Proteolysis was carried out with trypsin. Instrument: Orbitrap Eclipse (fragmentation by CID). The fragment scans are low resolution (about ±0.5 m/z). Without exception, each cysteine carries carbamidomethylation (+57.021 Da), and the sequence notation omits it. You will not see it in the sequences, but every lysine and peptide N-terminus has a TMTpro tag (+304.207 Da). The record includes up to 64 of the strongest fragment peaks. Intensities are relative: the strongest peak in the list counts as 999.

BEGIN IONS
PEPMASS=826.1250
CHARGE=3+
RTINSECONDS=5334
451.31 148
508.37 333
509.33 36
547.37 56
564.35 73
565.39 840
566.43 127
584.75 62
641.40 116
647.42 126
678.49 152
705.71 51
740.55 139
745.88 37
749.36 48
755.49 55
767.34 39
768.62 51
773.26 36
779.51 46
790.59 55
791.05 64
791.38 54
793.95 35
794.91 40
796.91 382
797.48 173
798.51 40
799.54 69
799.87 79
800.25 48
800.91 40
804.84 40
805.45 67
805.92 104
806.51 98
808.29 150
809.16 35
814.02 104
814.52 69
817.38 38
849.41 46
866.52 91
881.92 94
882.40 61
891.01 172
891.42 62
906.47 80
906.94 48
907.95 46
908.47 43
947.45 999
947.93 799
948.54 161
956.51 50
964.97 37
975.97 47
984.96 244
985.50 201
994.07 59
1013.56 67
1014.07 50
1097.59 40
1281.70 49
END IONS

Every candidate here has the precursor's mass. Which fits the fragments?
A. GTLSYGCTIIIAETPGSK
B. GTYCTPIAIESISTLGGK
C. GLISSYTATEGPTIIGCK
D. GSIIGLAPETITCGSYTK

Choice B, GTYCTPIAIESISTLGGK.

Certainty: 99%
Marked peaks:
451.31  y1 +K
508.37  y2 +G
565.39  y3 +G
678.49  y4 +L
779.51  y5 +T
866.52  y6 +S
1097.59  b7
1281.70  b9 +AI
641.40  b9^2
749.36  b11^2 +ES
805.92  b12^2 +I
984.96  b16^2
1013.56  b17^2 +G
547.37  y3-H2O
740.55  b11-H2O^2
796.91  b12-H2O^2
891.01  b14-H2O^2
947.45  b15-H2O^2
509.33  y2 13C
566.43  y3 13C